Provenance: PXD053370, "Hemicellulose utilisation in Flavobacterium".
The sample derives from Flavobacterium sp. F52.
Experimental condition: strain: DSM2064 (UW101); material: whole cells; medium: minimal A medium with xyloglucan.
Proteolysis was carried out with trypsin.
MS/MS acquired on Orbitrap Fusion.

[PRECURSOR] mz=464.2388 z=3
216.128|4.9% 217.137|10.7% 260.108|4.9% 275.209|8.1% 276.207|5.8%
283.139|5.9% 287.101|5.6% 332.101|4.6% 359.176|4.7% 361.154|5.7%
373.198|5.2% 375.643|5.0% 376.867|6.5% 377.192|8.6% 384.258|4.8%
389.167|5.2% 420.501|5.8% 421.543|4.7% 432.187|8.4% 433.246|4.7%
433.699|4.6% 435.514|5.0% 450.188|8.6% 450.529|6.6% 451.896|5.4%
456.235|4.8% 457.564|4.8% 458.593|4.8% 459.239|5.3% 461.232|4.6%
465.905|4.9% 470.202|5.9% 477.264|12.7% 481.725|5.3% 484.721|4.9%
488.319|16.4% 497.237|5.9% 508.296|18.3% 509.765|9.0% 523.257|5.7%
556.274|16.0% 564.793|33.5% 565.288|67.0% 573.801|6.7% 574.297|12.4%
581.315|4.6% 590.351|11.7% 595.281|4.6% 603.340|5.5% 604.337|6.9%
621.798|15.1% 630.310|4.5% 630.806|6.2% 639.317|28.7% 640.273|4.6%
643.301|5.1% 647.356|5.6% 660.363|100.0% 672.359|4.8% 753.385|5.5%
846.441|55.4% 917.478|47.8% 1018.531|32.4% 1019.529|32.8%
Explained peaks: 660.363 (y6), 565.288 (y10-NH3++), 846.441 (y7), 917.478 (y8), 564.793 (y10-H2O++), 1019.529 (y9 iso1), 1018.531 (y9), 639.317 (y11++), 488.319 (y4), 217.137 (a2), 509.765 (y9++), 432.187 (MQTA internal), 275.209 (y2), 573.801 (y10++), 630.806 (y11-NH3++), 361.154 (MQT internal), 603.340 (y5), 459.239 (y8++), 456.235 (b4-H2O), 630.310 (y11-H2O++)
Sequence: LMQTAWGDNVKK [90%]
Elemental formula: C61H99N17O18S
Calculated monoisotopic mass: 1389.7075 Da
Mass error: -9.3 ppm
Explained intensity: 63%
Precursor neutral mass: 1389.695 Da
Residues the ladder does not order: N9-V10